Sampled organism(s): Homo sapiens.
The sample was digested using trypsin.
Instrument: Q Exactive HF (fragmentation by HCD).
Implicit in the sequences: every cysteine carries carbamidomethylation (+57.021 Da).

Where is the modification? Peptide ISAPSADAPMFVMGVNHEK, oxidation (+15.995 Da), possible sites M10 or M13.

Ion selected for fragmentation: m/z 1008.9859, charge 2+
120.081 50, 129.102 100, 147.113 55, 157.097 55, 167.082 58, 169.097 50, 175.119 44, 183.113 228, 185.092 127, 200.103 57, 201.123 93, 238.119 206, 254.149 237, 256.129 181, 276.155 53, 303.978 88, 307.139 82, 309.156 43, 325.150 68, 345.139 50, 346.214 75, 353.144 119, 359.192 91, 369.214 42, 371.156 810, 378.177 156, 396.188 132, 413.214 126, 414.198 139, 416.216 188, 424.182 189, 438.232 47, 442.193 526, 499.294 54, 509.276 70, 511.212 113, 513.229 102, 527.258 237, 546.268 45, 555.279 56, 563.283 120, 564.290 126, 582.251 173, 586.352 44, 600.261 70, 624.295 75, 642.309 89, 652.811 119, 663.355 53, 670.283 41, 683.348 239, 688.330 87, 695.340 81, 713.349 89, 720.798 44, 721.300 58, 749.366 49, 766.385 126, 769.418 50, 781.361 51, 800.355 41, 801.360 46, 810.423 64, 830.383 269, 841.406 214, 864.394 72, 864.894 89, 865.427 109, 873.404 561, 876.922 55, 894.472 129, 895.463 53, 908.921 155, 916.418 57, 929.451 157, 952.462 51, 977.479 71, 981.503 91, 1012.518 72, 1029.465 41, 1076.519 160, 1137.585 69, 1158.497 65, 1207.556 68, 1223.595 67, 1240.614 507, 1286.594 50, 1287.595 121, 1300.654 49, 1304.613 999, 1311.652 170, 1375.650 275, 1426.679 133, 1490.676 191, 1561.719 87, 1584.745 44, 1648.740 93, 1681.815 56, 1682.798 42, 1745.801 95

Modification at M13 explains y7 at 830.383, y8 at 929.451 and y9 at 1076.519; modification at M10 does not. The modification is assigned to M13: ISAPSADAPMFVM[+15.9949]GVNHEK.

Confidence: secure
Fragment annotation:
y1: 147.11
y2: 276.16
y3: 413.21
y4: 527.26
y6: 683.35
y7: 830.38
y8: 929.45
y9: 1076.52
y10: 1207.56
y11: 1304.61
y11(2+): 652.81
y12: 1375.65
y12(2+): 688.33
y14: 1561.72
y14(2+): 781.36
y15: 1648.74
y16: 1745.80
y16(2+): 873.40
y17(2+): 908.92
b2: 201.12
b4: 369.21
b7: 642.31
b8: 713.35
y1-H2O: 129.10
y3-NH3: 396.19
y7-CH4SO: 766.39
y9-CH4SO: 1012.52
y11-CH4SO: 1240.61
y11-H2O: 1286.59
y11-NH3: 1287.60
y12-CH4SO: 1311.65
y13-CH4SO: 1426.68
y14-CH4SO(2+): 749.37
y15-CH4SO: 1584.75
y16-CH4SO(2+): 841.41
y16-H2O(2+): 864.39
y16-NH3(2+): 864.89
y17-CH4SO(2+): 876.92
b2-H2O: 183.11
b3-H2O: 254.15
b5-H2O: 438.23
b6-H2O: 509.28
b7-H2O: 624.30
b8-H2O: 695.34
internal GV: 157.10
internal PS-H2O: 167.08
internal AP: 169.10
internal PS: 185.09
internal SAP-H2O: 238.12
internal SAP: 256.13
internal SADA: 345.14
internal PSAD: 371.16
internal PSADA: 442.19
imm F: 120.08